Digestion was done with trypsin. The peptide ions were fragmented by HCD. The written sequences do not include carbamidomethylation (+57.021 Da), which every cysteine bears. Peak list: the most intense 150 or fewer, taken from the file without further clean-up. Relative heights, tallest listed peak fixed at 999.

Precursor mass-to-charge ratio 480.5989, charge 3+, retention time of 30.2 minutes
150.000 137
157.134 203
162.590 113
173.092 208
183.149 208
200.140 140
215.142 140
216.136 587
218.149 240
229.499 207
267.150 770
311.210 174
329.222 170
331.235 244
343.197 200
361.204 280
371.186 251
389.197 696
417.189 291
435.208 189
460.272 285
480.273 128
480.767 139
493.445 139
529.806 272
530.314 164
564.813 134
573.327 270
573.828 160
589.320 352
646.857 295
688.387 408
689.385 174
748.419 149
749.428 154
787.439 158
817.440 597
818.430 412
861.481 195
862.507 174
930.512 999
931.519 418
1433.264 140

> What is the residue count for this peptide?
The peptide is 12 residues long.

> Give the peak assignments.
218.149: y2, 331.235: y3, 460.272: y4, 589.320: y5, 688.387: y6, 817.440: y7, 930.512: y8, 529.806: y9^2, 573.327: y10^2, 646.857: y11^2, 200.140: y2-18, 564.813: y10-17^2, 267.150: a2, 216.136: internal-SK, 573.828: y10^2+i, 689.385: y6+i, 931.519: y8+i

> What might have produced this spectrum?
FFSKLEVEELAK
Certainty: 99%